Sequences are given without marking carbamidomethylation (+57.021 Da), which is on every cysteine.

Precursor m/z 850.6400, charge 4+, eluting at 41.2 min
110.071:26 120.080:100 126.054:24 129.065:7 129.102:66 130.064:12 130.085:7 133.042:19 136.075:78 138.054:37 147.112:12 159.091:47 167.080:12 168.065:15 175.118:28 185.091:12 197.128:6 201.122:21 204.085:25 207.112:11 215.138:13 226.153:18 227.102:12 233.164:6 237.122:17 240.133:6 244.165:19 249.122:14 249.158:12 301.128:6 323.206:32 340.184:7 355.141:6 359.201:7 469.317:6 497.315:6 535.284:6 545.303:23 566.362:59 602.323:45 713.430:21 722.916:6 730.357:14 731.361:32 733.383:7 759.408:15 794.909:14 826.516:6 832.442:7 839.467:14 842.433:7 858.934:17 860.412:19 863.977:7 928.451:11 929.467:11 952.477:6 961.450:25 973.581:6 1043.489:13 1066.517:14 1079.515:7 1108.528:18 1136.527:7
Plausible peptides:
#1 RIQVFDKDTGEWLGAWN[+0.9840]NCFTEEGPSSVR - 50%
#2 RIQVFDKDTGEWLGAWNN[+0.9840]CFTEEGPSSVR - 35%
#3 anything else - 15%
The fragments leave the site open.
From protein: NHL repeat-containing protein 3 (NHLRC3, Q5JS37)
Residues: 236-264
Taxon: Homo sapiens
Neutral mass: 3398.531 Da
Matched peaks under the best match: y1 (175.118), y5 (545.303), y6 (602.323), y7 (731.361), y8 (860.412), y9 (961.450), y10 (1108.528), b4 (497.315), b6 (759.408), b13^2+ (794.909), b15^2+ (858.934), b18^2+ (1066.517), imm(F) (120.080), imm(C(cam)) (133.042), imm(W) (159.091)

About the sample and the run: Species: Homo sapiens. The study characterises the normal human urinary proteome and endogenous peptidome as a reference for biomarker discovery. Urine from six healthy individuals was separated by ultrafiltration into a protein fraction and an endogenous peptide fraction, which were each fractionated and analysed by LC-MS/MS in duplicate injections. Sample details: material: urine; clinical group: healthy; extract: protein fraction (ultrafiltration retentate, digested); fraction: fraction 7-9; method: LC-MS/MS, Q Exactive. Fragmentation was done with HCD.